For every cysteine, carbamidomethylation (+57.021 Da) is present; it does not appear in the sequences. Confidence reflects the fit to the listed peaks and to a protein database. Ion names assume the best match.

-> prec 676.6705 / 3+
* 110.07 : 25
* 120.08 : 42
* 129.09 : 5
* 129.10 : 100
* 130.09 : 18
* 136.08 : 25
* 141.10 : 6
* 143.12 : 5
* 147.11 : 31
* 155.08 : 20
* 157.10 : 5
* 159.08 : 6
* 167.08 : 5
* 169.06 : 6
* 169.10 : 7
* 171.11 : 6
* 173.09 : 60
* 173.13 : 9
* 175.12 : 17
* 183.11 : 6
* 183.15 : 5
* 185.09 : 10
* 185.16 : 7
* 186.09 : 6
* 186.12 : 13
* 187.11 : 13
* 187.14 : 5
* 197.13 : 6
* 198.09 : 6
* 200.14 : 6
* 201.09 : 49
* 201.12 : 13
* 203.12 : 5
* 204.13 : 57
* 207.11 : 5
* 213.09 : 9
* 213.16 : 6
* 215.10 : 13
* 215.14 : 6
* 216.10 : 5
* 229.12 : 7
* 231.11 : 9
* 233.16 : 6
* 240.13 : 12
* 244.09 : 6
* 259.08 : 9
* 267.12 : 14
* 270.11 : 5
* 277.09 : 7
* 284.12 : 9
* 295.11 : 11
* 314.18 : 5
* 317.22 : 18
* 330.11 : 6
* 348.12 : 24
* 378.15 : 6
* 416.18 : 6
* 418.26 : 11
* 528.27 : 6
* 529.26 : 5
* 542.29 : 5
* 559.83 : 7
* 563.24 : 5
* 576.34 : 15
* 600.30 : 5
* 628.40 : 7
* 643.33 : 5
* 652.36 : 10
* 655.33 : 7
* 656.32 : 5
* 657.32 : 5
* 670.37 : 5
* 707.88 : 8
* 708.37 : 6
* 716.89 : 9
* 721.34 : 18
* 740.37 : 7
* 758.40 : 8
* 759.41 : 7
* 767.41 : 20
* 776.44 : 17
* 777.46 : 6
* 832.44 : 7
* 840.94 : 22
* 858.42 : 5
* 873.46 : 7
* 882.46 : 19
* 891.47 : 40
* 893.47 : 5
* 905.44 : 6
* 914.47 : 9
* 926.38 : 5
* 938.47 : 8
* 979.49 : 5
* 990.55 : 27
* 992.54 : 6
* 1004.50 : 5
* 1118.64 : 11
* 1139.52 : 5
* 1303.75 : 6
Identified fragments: y1-H2O at 129.10, a2 at 173.09, y2 at 204.13, b2 at 201.09, Imm-F at 120.08, y9 at 891.47, y1 at 147.11, y10 at 990.55, b3 at 348.12, y16++ at 840.94, y15++ at 767.41, y17-CH4SO++ at 882.46, y1-NH3 at 130.09, y3 at 317.22, y8 at 776.44, y6 at 576.34, y2-NH3 at 187.11, y2-H2O at 186.12, y4-NH3++ at 201.12, int. VD at 215.10, y11 at 1118.64, y4 at 418.26, y13++ at 652.36, b3-CH4SO at 284.12, y17++ at 914.47, int. EM(ox)-H2O at 259.08, y14++ at 716.89, y14-H2O++ at 707.88, y15-H2O++ at 758.40, y9-H2O at 873.46, y16-NH3++ at 832.44, precursor-CH4SO+++ at 655.33, y11++ at 559.83, y8-NH3 at 759.41, int. EM(ox) at 277.09, int. TG at 159.08, int. TI at 215.14, y14-NH3++ at 708.37, int. TI-H2O at 197.13, y17-H2O++ at 905.44, int. GQ at 186.09, b3-H2O at 330.11, int. IG at 171.11, int. IG-CO at 143.12, int. TI-CO at 187.14
Possible peptides:
1. AEM(ox)FTEGQKVDVTGTTIGK - 0.99
Modified residues: oxidation on M3
Elemental formula: C86H142N22O32S
Bond coverage: 14 of 18
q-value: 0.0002
Precursor neutral mass: 2026.990 Da
Residues the ladder does not order: A1-E2, G7-Q8, V12-T13, G14-T15

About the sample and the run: Sample conditions: organism: human gut metagenome; material: feces (ex vivo cultured gut microbiota). Protease for the digest: trypsin. The spectra come from Orbitrap Exploris 480, and fragmentation was by HCD.